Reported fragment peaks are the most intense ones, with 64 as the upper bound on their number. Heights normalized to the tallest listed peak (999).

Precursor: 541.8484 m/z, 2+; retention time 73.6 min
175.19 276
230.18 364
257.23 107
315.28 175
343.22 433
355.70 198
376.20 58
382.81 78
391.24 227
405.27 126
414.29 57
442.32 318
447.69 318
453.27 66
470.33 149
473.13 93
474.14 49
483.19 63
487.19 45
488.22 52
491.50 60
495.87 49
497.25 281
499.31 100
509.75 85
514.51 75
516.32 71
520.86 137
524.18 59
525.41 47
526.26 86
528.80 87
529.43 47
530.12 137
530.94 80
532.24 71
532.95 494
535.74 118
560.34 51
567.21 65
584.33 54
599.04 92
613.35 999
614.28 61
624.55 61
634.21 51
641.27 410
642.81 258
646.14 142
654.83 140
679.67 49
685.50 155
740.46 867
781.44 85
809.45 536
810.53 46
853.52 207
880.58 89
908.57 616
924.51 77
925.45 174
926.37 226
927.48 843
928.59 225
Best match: (tmt)-LVGNPVVR
Posterior probability: 99%
Formula: C46[13C]4H88N13[15N]O12 | Share of listed intensity explained: 49% | Organism: Paratrimastix pyriformis | Precursor neutral mass: 1081.682 Da | Order not shown by the fragments: P5-V6
Fragment annotation:
mz,ion
175.19,y1
470.33,y4
584.33,y5
641.27,y6
740.46,y7
343.22,b1
442.32,b2
499.31,b3
613.35,b4
809.45,b6
908.57,b7
257.23,y2-NH3
453.27,y4-NH3
315.28,a1
414.29,a2
880.58,a7
532.95,precursor-H2O^2+
614.28,b4 M+1
810.53,b6 M+1

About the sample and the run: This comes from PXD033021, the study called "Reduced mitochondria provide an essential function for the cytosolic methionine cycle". The sample material stems from Paratrimastix pyriformis. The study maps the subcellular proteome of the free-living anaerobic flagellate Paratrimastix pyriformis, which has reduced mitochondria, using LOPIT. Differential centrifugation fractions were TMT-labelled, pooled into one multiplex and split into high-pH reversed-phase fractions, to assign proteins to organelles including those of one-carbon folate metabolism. Protein cleavage by trypsin. Fragmentation: CID; instrument: Orbitrap Fusion. Low-resolution MS/MS; allow 0.5 m/z on fragment masses.